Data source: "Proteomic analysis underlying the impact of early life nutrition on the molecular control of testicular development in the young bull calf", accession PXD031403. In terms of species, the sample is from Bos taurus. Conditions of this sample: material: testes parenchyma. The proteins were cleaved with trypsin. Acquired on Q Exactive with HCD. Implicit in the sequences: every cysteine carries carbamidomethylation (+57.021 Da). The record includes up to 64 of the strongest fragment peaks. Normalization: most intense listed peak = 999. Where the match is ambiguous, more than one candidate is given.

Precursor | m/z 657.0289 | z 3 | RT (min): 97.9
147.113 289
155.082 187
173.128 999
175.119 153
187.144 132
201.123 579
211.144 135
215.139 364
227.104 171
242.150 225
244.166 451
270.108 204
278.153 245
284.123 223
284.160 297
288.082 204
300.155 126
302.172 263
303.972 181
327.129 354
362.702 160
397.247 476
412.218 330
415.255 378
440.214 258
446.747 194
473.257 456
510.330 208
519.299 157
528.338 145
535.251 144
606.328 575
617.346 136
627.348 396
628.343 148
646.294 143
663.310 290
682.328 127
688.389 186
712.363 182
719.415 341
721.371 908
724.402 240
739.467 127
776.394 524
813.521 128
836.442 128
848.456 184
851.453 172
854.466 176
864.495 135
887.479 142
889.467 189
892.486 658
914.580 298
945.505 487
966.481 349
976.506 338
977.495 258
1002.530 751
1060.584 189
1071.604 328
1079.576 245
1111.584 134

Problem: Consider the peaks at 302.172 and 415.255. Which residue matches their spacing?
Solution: Measured gap 113.083 versus residue mass 113.084: a match to leucine or isoleucine (L/I).

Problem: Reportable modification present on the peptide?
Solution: None to report.

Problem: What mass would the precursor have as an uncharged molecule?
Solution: The neutral mass is 1968.065 Da, from (m/z − 1.00728) × 3.

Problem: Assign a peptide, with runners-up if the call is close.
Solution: TVTLIPGDGIGPEISAAVMK - high, 99%

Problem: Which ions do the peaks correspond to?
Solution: 147.113 [y1] | 278.153 [y2] | 519.299 [y5] | 606.328 [y6] | 719.415 [y7] | 848.456 [y8] | 945.505 [y9] | 473.257 [y9++] | 1002.530 [y10] | 721.371 [y15++] | 201.123 [b2] | 302.172 [b3] | 415.255 [b4] | 528.338 [b5] | 854.466 [b9] | 712.363 [y15-H2O++] | 284.160 [b3-H2O] | 397.247 [b4-H2O] | 510.330 [b5-H2O] | 173.128 [a2] | 155.082 [internal PG] | 187.144 [internal TL-CO] | 211.144 [internal IP] | 215.139 [internal TL] | 227.104 [internal PE] | 242.150 [internal AAV] | 270.108 [internal PGD] | 284.123 [internal GPE] | 327.129 [internal PGDG] | 440.214 [internal PGDGI]
Likely interfering peptide: QHFPATPLLDYALEVEK (3+, m/z 657.68): 617.346 [y5] | 682.328 [b6] | 688.389 [y6] | 851.453 [y7] | 966.481 [y8]